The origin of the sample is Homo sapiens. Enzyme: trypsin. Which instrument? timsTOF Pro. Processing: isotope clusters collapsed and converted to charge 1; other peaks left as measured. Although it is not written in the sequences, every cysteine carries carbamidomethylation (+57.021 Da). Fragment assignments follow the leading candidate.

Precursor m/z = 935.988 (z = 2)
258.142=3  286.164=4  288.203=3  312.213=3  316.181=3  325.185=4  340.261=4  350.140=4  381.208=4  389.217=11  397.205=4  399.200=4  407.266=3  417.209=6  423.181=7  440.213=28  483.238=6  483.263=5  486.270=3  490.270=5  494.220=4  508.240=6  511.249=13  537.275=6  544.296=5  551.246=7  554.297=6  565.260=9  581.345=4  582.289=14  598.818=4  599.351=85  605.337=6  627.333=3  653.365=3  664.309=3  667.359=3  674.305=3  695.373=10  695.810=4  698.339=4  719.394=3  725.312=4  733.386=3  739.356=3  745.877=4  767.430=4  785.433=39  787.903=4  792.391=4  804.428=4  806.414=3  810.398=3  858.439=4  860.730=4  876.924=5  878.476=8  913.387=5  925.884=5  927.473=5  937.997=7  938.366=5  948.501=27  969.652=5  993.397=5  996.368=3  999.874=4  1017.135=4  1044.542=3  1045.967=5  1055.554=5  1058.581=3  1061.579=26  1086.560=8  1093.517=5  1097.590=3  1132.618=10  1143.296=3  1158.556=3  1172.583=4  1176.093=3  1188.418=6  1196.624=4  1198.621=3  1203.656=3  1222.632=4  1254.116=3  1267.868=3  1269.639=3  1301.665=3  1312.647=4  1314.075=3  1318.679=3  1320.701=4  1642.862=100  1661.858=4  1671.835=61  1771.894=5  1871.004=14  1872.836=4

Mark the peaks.
y_3 (389.217), y_5 (599.351), y_6 (785.433), y_7 (948.501), y_8 (1061.579), y_9 (1132.618), y_10 (1203.656), y_11 (1318.679), y_14 (1642.862), y_15 (1771.894), b_4 (440.213), b_7 (739.356), b_8 (810.398), b_10 (1086.560), y_2-NH3 (258.142), y_8-NH3 (1044.542), y_11-NH3 (1301.665), b_4-NH3 (423.181), b_8-H2O (792.391), precursor-NH3(2+) (927.473), internal-PNL (325.185), internal-PNLDA (511.249), internal-PNLDAA (582.289)

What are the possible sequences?
VEPNLDAALYWPLNQK
Certainty: 0.99

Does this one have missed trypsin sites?
No.

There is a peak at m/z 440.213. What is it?
You are looking at b_4 at m/z 440.213, which corresponds to the first 4 residues (VEPN), charge 1+.